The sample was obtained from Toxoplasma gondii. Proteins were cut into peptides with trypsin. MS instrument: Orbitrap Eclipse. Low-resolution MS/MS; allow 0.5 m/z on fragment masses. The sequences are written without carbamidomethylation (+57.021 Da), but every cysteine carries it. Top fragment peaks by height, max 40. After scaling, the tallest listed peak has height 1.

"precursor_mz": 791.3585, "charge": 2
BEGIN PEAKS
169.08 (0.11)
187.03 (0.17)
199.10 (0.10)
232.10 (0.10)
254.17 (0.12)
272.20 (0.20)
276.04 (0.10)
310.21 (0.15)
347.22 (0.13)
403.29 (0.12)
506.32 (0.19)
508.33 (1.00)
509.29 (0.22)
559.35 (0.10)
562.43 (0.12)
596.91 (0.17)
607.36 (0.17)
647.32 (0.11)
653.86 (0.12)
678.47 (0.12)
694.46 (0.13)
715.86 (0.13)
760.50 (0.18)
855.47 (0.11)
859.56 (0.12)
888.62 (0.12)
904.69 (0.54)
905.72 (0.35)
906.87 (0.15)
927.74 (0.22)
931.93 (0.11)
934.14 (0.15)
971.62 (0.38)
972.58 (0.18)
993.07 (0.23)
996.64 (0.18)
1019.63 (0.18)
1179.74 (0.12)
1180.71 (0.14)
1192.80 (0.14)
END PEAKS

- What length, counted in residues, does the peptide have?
  14 residues in total.

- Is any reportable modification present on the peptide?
  None.

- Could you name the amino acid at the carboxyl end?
  Lysine, written K.

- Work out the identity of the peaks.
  {"b2-18": 199.10, "y2": 310.21, "b4": 403.29, "y4": 508.33, "y4 M+1": 509.29, "y5": 607.36, "y6": 694.46, "y8": 904.69, "y8 M+1": 905.72, "y9": 1019.63, "y10": 1179.74}

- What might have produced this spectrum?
  ESGECDPLSVPTYK (confidence 0.99)